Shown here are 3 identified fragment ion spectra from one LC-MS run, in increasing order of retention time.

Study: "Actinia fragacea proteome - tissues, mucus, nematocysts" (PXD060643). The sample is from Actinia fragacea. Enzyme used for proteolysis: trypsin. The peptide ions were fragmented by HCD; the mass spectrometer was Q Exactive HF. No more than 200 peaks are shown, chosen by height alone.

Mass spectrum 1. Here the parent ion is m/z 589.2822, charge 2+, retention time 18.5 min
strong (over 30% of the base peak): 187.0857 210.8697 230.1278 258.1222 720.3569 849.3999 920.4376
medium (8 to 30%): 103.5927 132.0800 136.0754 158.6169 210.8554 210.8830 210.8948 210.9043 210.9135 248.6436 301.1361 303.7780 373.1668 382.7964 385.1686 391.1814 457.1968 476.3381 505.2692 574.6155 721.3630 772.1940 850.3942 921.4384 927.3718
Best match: AWAESQATSAR, probability 90%
Ion assignments:
230.13: a2
258.12: b2
505.27: y5
720.36: y7
721.36: y7 isotope
849.40: y8
920.44: y9
921.44: y9 isotope

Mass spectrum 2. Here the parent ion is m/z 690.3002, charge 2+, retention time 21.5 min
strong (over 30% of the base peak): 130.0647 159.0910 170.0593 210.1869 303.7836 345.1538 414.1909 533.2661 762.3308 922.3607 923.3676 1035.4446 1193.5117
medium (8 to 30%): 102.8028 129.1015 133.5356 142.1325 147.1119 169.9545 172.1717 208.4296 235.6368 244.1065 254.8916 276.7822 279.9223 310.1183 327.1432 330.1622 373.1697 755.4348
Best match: WGTIC[+57.0215]NDGNSQK, probability 99%
Ion assignments:
129.10: y1-H2O
147.11: y1
159.09: imm(W)
244.11: b2
327.14: b3-H2O
345.15: b3
533.27: y5
762.33: y7
922.36: y8
923.37: y8 isotope
1035.44: y9
1193.51: y11

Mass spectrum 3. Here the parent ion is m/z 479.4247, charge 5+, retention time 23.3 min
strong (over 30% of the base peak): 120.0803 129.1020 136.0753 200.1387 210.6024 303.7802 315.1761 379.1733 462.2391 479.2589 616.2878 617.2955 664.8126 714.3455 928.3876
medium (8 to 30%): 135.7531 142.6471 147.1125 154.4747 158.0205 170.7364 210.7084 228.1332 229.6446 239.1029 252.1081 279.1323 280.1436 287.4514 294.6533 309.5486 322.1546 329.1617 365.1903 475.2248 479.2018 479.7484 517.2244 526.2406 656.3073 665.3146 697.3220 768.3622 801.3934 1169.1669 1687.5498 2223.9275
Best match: NHHAGVIC[+57.0215]ERPGVNDPNFGM[+15.9949]R, probability 90%
Ion assignments:
120.08: imm(F)
228.13: AGV internal
252.11: b2
315.18: y3-CH4SO
322.15: y2
365.19: b7++
379.17: y3
462.24: y4-CH4SO
517.22: b5
526.24: y4
616.29: b6
656.31: b12-NH3++
664.81: b12++
665.31: b12++ isotope
714.35: b13++